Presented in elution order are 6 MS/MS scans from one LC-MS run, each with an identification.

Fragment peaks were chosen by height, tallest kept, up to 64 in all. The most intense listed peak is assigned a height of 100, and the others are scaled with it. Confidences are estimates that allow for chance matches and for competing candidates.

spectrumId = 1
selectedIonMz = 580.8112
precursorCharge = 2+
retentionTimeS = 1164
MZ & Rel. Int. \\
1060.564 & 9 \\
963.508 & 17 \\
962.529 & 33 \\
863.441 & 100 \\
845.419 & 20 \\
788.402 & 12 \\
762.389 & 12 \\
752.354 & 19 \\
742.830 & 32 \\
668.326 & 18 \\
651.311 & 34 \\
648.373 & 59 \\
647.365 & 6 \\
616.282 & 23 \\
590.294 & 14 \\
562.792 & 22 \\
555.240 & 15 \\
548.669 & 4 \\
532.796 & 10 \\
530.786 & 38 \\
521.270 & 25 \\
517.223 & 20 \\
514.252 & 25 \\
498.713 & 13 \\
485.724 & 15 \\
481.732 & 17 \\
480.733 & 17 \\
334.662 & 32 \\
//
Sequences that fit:
1) TPVTDTATGAVK (90%)
Share of listed intensity explained: 36%
Protein: Very long-chain specific acyl-CoA dehydrogenase, mitochondrial (ACADVL, P48818)
Observed mass: 1159.608 Da
Order not shown by the fragments: T1-P2, T6-K12
Peak assignments: 514.252 is b5; 521.270 is y11-H2O++; 647.365 is y7; 668.326 is b7-H2O; 762.389 is y8; 845.419 is y9-H2O; 863.441 is y9; 962.529 is y10

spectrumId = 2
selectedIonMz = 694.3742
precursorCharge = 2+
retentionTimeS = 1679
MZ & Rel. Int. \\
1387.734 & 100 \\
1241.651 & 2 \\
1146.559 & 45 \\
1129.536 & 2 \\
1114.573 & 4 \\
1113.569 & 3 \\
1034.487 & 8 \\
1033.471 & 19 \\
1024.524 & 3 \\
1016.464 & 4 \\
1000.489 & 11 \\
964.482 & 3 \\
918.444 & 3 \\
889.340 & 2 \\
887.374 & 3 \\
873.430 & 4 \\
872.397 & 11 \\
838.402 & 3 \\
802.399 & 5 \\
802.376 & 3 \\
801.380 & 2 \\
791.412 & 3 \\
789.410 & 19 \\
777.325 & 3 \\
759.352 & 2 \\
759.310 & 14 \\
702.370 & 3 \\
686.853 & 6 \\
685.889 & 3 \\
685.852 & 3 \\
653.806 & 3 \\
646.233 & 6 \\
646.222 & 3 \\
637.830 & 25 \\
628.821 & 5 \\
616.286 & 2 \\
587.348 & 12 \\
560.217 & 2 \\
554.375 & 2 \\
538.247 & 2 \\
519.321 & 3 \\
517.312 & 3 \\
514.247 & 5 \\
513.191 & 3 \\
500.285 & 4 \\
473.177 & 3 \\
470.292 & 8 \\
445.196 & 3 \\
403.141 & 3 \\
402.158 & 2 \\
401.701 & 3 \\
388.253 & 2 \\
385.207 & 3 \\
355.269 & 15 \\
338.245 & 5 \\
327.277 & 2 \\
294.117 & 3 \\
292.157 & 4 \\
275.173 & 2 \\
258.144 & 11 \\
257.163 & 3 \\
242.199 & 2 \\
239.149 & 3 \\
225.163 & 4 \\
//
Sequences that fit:
1) LKIDESDAQIQK (99%)
Share of listed intensity explained: 68%
Protein: NACHT domain-containing protein (A0A3Q1MRD1)
Observed mass: 1386.734 Da
Order not shown by the fragments: A8-Q9
Peak assignments: 225.163 is b2-NH3; 258.144 is y2-NH3; 275.173 is y2; 327.277 is a3; 338.245 is b3-NH3; 355.269 is b3; 388.253 is y3; 402.158 is internal SDAQ; 403.141 is internal ESDA; 470.292 is b4; 587.348 is y5; 628.821 is y11-H2O++; 637.830 is y11++; 685.852 is parent-NH3++; 702.370 is y6; 789.410 is y7; 801.380 is b7; 918.444 is y8; 1000.489 is b9; 1016.464 is y9-NH3; 1033.471 is y9; 1113.569 is b10; 1129.536 is y10-NH3; 1146.559 is y10; 1241.651 is b11; 1387.734 is parent

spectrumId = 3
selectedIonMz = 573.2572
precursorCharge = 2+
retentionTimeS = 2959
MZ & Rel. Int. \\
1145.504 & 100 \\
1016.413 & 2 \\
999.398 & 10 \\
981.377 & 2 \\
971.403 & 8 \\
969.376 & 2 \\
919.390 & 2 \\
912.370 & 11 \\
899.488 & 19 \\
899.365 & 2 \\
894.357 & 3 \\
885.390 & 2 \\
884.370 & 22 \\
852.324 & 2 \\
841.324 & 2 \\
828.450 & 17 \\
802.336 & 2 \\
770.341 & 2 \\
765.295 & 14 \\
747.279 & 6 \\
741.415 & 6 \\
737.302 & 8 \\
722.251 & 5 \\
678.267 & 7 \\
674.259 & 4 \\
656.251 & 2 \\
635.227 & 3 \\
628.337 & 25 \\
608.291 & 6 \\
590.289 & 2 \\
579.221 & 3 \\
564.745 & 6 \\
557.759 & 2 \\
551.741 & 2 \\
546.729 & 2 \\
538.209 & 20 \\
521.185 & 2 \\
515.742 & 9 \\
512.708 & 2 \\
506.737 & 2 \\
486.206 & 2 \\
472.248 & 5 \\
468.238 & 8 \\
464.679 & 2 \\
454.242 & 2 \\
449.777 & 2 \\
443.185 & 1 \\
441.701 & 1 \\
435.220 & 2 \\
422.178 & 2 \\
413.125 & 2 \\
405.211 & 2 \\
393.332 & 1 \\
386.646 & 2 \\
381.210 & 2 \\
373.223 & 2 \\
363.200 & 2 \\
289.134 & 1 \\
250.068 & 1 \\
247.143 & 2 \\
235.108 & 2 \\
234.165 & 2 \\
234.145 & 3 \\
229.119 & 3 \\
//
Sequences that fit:
1) KC[+57.0215]C[+57.0215]TQYASK (90%)
Share of listed intensity explained: 46%
Protein: Sperm microtubule inner protein 11 (TEX49, A0AAA9RV05)
Observed mass: 1144.500 Da
Order not shown by the fragments: K1-C2, C3-Q5
Peak assignments: 234.145 is y2; 289.134 is b2; 468.238 is y4; 564.745 is parent-NH3++; 678.267 is b5; 841.324 is b6; 884.370 is a7; 894.357 is b7-H2O; 912.370 is b7; 971.403 is a8; 981.377 is b8-H2O; 999.398 is b8; 1145.504 is parent

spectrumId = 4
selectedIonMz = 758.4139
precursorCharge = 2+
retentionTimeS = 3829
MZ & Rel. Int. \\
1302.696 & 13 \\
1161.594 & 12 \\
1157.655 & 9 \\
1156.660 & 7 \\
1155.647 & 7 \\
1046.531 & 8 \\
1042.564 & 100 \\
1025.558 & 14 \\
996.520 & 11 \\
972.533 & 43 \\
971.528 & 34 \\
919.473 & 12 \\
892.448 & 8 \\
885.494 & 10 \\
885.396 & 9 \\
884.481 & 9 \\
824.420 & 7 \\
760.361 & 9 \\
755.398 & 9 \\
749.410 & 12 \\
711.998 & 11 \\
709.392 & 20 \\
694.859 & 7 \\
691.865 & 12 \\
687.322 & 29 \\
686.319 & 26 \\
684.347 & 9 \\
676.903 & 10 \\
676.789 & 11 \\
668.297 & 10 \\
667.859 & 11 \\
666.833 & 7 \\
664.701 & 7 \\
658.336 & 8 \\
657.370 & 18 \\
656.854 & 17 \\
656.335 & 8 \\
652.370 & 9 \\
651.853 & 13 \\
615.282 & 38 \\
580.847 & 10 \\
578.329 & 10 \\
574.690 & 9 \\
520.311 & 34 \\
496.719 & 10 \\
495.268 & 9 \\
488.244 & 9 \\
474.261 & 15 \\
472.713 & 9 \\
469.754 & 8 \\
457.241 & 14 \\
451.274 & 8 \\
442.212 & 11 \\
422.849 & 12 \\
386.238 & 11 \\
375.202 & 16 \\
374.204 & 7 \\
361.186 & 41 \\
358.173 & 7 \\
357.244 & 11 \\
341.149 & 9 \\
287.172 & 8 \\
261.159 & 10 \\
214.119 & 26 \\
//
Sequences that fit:
1) VNFLASNLHYPLK (99%)
Share of listed intensity explained: 39%
Protein: Pantetheinase (VNN1, Q58CQ9)
Observed mass: 1514.813 Da
Order not shown by the fragments: V1-N2, S6-L8, P11-K13
Peak assignments: 214.119 is b2; 357.244 is y3; 361.186 is b3; 374.204 is internal YPL; 375.202 is internal NFL; 457.241 is b4-NH3; 520.311 is y4; 578.329 is y10++; 651.853 is y11++; 657.370 is y5; 749.410 is parent-H2O++; 971.528 is y8; 996.520 is b9; 1042.564 is y9; 1155.647 is y10; 1156.660 is y10 iso1; 1157.655 is y10 iso2

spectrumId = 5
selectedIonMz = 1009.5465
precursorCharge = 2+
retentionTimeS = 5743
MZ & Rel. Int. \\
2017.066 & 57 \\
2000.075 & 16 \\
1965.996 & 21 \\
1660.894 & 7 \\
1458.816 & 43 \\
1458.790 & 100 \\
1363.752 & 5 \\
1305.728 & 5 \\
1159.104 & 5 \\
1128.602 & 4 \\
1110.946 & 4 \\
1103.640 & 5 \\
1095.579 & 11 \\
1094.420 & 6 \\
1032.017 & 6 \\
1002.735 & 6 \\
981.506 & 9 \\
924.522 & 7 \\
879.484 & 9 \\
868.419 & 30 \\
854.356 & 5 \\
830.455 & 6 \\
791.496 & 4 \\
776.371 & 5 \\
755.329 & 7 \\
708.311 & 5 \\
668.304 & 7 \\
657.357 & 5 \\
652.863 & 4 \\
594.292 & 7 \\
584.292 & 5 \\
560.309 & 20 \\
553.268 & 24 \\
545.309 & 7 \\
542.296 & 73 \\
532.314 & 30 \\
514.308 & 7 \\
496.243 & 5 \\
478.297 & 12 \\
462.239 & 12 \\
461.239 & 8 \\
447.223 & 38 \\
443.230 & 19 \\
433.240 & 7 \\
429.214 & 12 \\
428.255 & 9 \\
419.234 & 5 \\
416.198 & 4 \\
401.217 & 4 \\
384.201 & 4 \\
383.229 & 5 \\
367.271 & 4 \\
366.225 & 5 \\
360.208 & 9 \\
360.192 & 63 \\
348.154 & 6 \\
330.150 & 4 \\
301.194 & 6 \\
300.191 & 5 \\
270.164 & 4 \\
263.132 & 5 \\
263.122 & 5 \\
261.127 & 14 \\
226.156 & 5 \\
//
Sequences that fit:
1) M[+15.9949]IVSLPGPILLLSDGSSFR (99%)
Share of listed intensity explained: 56%
Protein: Zona pellucida sperm-binding protein 2 (ZP2, Q9BH10)
Observed mass: 2017.078 Da
Order not shown by the fragments: M1-I2, P8-I9, S16-R19
Peak assignments: 261.127 is b2; 300.191 is internal IVS; 360.192 is b3; 383.229 is b4-CH4SO; 419.234 is a4; 429.214 is b4-H2O; 447.223 is b4; 478.297 is internal PGPIL; 496.243 is y4; 532.314 is a5; 542.296 is b5-H2O; 553.268 is y5; 560.309 is b5; 652.863 is y12++; 657.357 is b6; 668.304 is y6; 755.329 is y7; 868.419 is y8; 879.484 is y17++; 924.522 is b9; 981.506 is y9; 1458.790 is y14

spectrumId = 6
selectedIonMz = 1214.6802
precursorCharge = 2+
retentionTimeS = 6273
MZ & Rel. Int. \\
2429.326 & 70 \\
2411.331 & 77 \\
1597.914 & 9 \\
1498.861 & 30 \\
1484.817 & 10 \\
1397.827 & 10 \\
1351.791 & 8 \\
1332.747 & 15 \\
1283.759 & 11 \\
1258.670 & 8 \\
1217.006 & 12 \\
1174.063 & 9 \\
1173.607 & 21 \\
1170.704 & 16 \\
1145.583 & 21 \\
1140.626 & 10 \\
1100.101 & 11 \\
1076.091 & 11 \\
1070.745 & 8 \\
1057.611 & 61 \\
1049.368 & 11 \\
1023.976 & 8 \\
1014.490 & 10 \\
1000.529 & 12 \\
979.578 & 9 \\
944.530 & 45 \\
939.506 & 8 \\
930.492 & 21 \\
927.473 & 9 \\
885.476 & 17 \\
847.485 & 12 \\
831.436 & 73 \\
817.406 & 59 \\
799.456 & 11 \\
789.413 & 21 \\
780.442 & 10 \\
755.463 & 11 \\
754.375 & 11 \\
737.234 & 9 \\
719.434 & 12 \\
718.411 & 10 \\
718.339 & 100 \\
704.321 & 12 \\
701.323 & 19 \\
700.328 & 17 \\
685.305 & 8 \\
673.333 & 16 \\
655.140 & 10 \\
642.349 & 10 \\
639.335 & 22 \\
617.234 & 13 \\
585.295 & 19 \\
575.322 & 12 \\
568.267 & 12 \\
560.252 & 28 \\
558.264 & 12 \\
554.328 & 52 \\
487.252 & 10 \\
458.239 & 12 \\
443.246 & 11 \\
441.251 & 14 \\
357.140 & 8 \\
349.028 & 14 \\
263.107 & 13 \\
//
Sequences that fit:
1) LFNDLDVLTNLILLNYIFFK (99%)
Share of listed intensity explained: 51%
Protein: Serpin A3-7 (SERPINA3-7, A2I7N3)
Observed mass: 2427.346 Da
Order not shown by the fragments: L1-D6, N15-Y16, F18-K20
Peak assignments: 441.251 is y3; 554.328 is y4; 585.295 is b5-H2O; 700.328 is b6-H2O; 701.323 is b6-NH3; 718.339 is b6; 789.413 is a7; 817.406 is b7; 831.436 is y6; 847.485 is y14-NH3++; 930.492 is b8; 944.530 is y7; 1057.611 is y8; 1076.091 is y18-NH3++; 1145.583 is b10; 1170.704 is y9; 1258.670 is b11; 1283.759 is y10; 1397.827 is y11; 1484.817 is b13; 1498.861 is y12; 1597.914 is b14

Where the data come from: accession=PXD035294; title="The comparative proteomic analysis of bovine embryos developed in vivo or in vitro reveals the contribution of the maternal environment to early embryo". Sample species: Bos taurus. The study compares the proteome of bovine embryos developed in vivo (recovered from superovulated, inseminated donors) with embryos produced in vitro, to assess the maternal contribution to early development. Pools of 4 grade-1 embryos at five stages (4-6 cell, 8-12 cell, morula, compact morula, blastocyst) were analysed by label-free quantitative nanoLC-MS/MS, with 3-4 pools per origin and stage. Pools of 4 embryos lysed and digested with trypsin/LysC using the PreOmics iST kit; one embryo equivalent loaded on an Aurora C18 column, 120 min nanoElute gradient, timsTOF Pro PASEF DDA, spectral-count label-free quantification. Recorded for this sample: material: pool of 4 embryos; time: 8-12 cell stage. Peptides were generated by digestion with trypsin. Recorded on timsTOF.